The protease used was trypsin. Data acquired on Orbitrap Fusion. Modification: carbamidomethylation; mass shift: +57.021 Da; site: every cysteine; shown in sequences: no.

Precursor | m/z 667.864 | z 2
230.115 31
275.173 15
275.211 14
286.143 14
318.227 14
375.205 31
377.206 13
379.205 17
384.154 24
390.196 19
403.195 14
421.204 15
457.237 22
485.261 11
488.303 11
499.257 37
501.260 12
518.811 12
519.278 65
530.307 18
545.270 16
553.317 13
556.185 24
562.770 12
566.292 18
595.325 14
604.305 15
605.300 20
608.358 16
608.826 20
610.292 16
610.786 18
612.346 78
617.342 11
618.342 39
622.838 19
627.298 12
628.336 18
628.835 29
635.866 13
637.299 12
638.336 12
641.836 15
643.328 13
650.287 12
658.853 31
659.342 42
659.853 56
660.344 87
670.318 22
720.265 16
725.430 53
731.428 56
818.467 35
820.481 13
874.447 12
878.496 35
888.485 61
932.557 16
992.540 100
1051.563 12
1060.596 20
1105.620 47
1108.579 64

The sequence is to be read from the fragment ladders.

The precursor sits at m/z 667.864 with charge 2+, so the neutral mass is 1333.713 Da.

y series from the C-terminal end, starting value H2O + H+ (19.018):
y2 275.211: +256.193 = perhaps K + K
y4 519.278: +244.067 = a gap consistent with D + E
y5 618.342: +99.064 = V
y6 731.428: +113.086 = L/I
y7 878.496: +147.068 = F
y8 992.540: +114.044 = N
y9 1105.620: +113.080 = L/I
Remaining mass between the last y ion and MH+: 229.10 = a gap consistent with Q + T

b series (read from the N-terminus; start 1.007, a proton):
b2 230.115: +229.108 = a gap consistent with Q + T
b4 457.237: +227.122 = a gap consistent with A + R, or L/I + N, or Q + V
b5 604.305: +147.068 = F

Sequence with mass gaps: <229.108>LNFLV<244.067><256.193>. Each L may be isoleucine.

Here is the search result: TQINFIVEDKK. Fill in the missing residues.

TQ weighs 229.106, for the gap of 229.108.
ED weighs 244.070, for the gap of 244.067.
KK weighs 256.190, for the gap of 256.193.
Total: 1333.724 Da calculated, 1333.713 Da from the precursor.

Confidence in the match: almost certain
Ions assigned: 230.115 [b2]; 275.211 [y2]; 457.237 [b4]; 501.260 [y4-H2O]; 519.278 [y4]; 553.317 [y9++]; 604.305 [b5]; 608.826 [y10-NH3++]; 617.342 [y10++]; 618.342 [y5]; 658.853 [precursor-H2O++]; 731.428 [y6]; 878.496 [y7]; 992.540 [y8]; 1105.620 [y9]
Another precursor seems to contribute: EVGYYIIGHASK (2+, m/z 668.85): 499.257 [y5]; 612.346 [y6]; 725.430 [y7]; 888.485 [y8]; 1108.579 [y10]